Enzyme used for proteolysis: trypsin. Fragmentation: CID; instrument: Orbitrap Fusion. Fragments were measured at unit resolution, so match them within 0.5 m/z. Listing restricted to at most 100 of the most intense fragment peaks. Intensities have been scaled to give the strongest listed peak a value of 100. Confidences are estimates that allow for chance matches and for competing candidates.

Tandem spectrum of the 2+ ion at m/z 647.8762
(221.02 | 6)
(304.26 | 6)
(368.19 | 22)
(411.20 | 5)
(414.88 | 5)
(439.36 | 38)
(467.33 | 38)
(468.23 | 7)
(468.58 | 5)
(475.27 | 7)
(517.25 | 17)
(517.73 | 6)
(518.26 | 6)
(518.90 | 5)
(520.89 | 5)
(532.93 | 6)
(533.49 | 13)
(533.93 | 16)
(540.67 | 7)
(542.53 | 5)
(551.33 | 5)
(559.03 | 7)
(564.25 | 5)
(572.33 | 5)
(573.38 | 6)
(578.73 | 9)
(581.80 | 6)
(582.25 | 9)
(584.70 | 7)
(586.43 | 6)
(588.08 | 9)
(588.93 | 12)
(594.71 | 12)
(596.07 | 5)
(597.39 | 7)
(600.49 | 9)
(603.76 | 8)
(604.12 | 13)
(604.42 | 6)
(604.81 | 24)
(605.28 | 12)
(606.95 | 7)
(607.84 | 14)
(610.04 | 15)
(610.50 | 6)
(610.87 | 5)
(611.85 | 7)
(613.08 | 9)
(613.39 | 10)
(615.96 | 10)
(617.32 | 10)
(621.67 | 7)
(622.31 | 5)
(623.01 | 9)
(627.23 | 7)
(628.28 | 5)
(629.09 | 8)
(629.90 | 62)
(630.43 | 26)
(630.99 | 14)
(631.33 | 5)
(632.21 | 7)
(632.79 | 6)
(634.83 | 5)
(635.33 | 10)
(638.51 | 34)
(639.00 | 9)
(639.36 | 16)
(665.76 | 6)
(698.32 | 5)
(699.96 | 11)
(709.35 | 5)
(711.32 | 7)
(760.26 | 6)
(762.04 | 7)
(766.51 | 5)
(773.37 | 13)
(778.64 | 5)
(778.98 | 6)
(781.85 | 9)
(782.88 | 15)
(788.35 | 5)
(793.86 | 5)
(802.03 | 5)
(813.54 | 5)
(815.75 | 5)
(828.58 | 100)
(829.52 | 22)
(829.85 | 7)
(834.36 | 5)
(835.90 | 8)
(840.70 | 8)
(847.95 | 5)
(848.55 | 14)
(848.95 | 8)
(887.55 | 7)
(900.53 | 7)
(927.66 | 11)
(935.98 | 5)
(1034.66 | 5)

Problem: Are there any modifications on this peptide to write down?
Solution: Nope.

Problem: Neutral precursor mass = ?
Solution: 1293.738 Da, i.e. (m/z − 1.00728) × 2.

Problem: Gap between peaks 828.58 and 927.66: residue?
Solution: The separation is 99.08, consistent with valine (V) at residue mass 99.07.

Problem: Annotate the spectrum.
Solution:
y5	533.49
y8 +PVV	828.58
y9 +V	927.66
b3 +YGF	368.19
b4 +V	467.33
b5 +P	564.25
a4	439.36
parent-H2O²⁺	638.51
b4 13C	468.23
y8 13C	829.52

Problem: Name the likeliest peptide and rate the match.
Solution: YGFVPVVVISSK (99%)

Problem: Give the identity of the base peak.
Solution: m/z 828.58: y8, the last 8 residues (PVVVISSK), charge 1+.